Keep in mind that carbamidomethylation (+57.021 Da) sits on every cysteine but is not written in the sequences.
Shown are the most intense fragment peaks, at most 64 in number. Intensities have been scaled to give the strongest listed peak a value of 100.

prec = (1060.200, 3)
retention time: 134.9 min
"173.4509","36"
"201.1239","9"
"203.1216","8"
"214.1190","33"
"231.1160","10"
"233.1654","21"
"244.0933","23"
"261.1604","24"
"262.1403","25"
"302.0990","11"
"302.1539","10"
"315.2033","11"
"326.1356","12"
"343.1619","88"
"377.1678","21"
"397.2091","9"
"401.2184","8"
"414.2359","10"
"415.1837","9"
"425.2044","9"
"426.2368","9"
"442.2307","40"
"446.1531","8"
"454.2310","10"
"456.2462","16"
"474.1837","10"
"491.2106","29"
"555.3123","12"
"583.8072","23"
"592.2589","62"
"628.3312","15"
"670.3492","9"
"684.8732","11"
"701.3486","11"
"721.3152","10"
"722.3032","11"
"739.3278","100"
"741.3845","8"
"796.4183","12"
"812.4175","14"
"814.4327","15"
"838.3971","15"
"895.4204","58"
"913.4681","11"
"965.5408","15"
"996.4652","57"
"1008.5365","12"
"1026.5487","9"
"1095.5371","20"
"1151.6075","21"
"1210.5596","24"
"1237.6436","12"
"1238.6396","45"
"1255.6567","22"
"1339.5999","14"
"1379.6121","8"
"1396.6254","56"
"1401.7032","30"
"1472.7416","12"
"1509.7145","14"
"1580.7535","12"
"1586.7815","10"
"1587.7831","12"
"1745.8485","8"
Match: VNEVIDAATLTGAIMVALGEDVTGVFTNDDK
Confidence: 99%
Cleavages seen: 24 of 30
From protein: Probable cytosol aminopeptidase (pepA, D5REX8)
Position in protein: 346-376
Residues whose order the peaks leave open: V1-N2, T11-A13, I14-V16, D30-K31
Interpreted peaks: {"201.1239": "internal VT", "203.1216": "internal MV-CO", "214.1190": "b2", "231.1160": "internal MV", "244.0933": "internal NE", "262.1403": "y2", "302.0990": "internal GED", "302.1539": "internal MVA", "326.1356": "b3-NH3", "343.1619": "b3", "377.1678": "y3", "414.2359": "a4", "415.1837": "internal LGED", "425.2044": "b4-NH3", "442.2307": "b4", "446.1531": "internal TNDD", "456.2462": "internal NEVI", "474.1837": "y4-NH3", "491.2106": "y4", "555.3123": "b5", "592.2589": "y5", "670.3492": "b6", "721.3152": "y6-H2O", "722.3032": "y6-NH3", "739.3278": "y6", "741.3845": "b7", "812.4175": "b8", "838.3971": "y7", "895.4204": "y8", "913.4681": "b9", "996.4652": "y9", "1008.5365": "b10-H2O", "1026.5487": "b10", "1095.5371": "y10", "1210.5596": "y11", "1237.6436": "b13-H2O", "1238.6396": "b13-NH3", "1255.6567": "b13", "1339.5999": "y12", "1379.6121": "y13-NH3", "1396.6254": "y13", "1509.7145": "y14", "1580.7535": "y15"}
Another precursor seems to contribute: LFISANAYSGESGTIFSVVR, 2+, precursor 1059.55. Ions: b2 261.1604, y9 965.5408, y11 1151.6075, y13 1401.7032, y14 1472.7416, y15 1586.7815, b17 1745.8485

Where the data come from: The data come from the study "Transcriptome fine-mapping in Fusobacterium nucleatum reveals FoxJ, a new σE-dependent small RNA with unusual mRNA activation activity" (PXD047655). Material from Fusobacterium nucleatum subsp. nucleatum ATCC 23726 was analysed. Sample conditions: strain: ATCC 23726; material: cells; genome: NZ_CP028109.1. Digestion was done with trypsin. These are HCD spectra acquired on Orbitrap Fusion.